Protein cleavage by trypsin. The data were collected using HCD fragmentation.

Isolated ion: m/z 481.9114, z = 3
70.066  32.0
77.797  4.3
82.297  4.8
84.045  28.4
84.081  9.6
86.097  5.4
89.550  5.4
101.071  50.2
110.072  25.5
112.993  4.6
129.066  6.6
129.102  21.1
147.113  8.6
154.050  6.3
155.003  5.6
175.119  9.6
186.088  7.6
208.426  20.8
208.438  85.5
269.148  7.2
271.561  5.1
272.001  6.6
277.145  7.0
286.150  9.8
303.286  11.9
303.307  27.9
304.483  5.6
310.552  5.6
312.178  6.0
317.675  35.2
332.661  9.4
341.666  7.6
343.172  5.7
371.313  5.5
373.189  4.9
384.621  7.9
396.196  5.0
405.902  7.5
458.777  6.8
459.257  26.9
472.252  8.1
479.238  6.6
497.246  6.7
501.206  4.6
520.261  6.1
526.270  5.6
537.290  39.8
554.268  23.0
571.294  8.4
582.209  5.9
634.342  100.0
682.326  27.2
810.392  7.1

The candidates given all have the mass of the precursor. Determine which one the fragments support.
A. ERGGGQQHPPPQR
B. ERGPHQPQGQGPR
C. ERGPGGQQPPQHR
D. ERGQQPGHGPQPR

Choice C, ERGPGGQQPPQHR.

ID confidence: almost certain
Explained peaks: y1 +R = 175.12 | y2 +H = 312.18 | y4 +PQ = 537.29 | y4++ = 269.15 | y5 +P = 634.34 | y5++ = 317.68 | b2 +ER = 286.15 | b3 +G = 343.17 | b5 +PG = 497.25 | b6 +G = 554.27 | b7 +Q = 682.33 | b7++ = 341.67 | b8 +Q = 810.39 | y4-NH3 = 520.26 | y6-NH3++ = 373.19 | b5-H2O = 479.24 | b7-H2O++ = 332.66 | a6 = 526.27 | GQ internal = 186.09 | imm P = 70.07 | imm E-H2O = 84.05 | imm Q = 101.07 | imm H = 110.07